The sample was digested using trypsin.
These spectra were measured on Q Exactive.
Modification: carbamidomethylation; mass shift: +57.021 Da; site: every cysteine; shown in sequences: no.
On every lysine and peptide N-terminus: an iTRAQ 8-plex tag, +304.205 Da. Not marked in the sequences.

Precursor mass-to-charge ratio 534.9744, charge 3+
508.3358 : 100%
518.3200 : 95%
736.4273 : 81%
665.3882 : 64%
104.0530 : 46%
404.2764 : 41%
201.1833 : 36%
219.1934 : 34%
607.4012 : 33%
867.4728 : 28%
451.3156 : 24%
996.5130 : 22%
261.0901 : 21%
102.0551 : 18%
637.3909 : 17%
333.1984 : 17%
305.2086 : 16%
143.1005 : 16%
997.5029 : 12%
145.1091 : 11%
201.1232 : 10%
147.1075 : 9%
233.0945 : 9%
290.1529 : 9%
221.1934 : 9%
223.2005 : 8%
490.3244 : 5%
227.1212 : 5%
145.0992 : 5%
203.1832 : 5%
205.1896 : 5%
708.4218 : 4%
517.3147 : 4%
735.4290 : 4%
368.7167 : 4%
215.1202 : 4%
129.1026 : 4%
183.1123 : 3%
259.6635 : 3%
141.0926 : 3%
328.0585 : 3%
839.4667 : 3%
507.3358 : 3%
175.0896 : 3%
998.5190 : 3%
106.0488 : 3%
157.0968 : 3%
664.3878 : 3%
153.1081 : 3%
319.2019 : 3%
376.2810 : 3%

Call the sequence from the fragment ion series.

The 3+ precursor ion, m/z 534.9744, has neutral mass 1601.901 Da.

y ions in order from the C-terminus, measured from water plus a proton (19.018):
y1 451.3156: +432.2978 = K(+304.21)
y2 508.3358: +57.0202 = G
y3 607.4012: +99.0654 = V
How far from the last y ion to MH+? 995.51 = a gap, not read here

b ions in order from the N-terminus, measured from a proton (1.007):
b1 404.2764: +403.2691 = V with the terminal +304.21
b2 518.3200: +114.0436 = N
b3 665.3882: +147.0682 = F
b4 736.4273: +71.0391 = A
b5 867.4728: +131.0455 = M
b6 996.5130: +129.0402 = E
MH+ minus water minus the last b ion: 588.39 = a gap that could be K(+304.21) + R

Result: VNFAMEVGK, 1601.906 Da (calculated).

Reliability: 99%
Assignments: E immonium 102.0551, M immonium 104.0530, int VG-CO 129.1026, int VG 157.0968, int ME-CO 233.0945, int ME 261.0901, whole tag 305.2086, a1 376.2810, b1 404.2764, y1 451.3156, a2 490.3244, y2 508.3358, b2 518.3200, y3 607.4012, a3 637.3909, b3 665.3882, b4 736.4273, a5 839.4667, b5 867.4728, b6 996.5130